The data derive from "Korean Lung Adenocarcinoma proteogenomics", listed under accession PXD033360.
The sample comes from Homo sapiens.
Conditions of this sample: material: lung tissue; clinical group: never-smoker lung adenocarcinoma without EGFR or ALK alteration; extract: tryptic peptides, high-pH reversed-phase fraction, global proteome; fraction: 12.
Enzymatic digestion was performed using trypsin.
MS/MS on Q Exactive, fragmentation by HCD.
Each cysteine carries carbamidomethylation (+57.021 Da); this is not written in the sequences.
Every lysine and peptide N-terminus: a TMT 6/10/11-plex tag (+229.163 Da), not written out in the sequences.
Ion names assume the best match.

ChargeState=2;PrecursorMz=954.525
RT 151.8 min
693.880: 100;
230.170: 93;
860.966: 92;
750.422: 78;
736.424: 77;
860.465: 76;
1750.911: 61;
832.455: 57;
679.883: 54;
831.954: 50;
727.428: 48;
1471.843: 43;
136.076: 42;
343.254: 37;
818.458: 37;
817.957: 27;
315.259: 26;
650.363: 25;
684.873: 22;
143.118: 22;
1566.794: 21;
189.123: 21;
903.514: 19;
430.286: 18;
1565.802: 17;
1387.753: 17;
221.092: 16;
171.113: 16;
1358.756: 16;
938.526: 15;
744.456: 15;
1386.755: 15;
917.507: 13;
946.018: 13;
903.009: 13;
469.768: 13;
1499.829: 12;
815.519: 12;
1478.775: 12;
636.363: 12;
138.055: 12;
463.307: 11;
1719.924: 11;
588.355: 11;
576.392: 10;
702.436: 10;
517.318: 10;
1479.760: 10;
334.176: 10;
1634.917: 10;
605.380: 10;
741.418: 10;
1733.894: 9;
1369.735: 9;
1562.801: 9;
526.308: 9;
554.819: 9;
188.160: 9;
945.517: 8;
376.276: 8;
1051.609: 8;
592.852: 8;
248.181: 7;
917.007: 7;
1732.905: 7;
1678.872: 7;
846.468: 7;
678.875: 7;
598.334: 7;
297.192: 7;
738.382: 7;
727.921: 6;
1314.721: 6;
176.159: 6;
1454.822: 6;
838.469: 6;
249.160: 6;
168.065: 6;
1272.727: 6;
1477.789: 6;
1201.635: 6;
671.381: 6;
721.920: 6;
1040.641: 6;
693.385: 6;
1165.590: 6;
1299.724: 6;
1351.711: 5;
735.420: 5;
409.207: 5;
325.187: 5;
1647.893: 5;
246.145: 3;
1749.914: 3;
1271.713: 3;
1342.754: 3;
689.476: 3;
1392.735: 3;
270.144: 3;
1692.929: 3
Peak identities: 189.123 y2 +LG | 246.145 y3 +G | 409.207 y4 +Y | 1565.802 y17 | 343.254 b1 +L | 430.286 b2 +S | 517.318 b3 +S | 588.355 b4 +A | 744.456 b5 +R | 1299.724 b12 | 650.363 b12++ | 1386.755 b13 +S | 693.880 b13++ | 1499.829 b14 +L | 750.422 b14++ | 831.954 b15++ +Y | 1719.924 b16 +G | 860.465 b16++ | 917.007 b17++ +L | 171.113 y2-H2O | 727.428 b5-NH3 | 938.526 b8-NH3 | 1051.609 b9-NH3 | 526.308 b9-NH3++ | 554.819 b10-NH3++ | 598.334 b11-NH3++ | 1369.735 b13-NH3 | 684.873 b13-H2O++ | 741.418 b14-H2O++ | 315.259 a1 | 1358.756 a13 | 1471.843 a14 | 945.517 prec-H2O++ | 946.018 prec-NH3++ | 221.092 internal-YG | 325.187 internal-PGGL | 334.176 internal-LYG | 136.076 Y immonium | 230.170 cleaved tag | 832.455 b15++ isotope | 860.966 b16++ isotope | 917.507 b17++ isotope | 1387.753 b13 isotope | 1566.794 y17 isotope
First choice: LSSARPGGLGSSSLYGLG - 0.99
Mods: only the fixed ones; Chemical formula: C80[13C]4H139N22[15N]O27; Cleavages seen: 11 of 17; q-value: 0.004; Source protein: Keratin, type II cytoskeletal 7 (KRT7, P08729); Residues: 26-43; Precursor neutral mass: 1907.035 Da; Specificity: one end was not made by the enzyme; Stretches of unproven order: P6-S12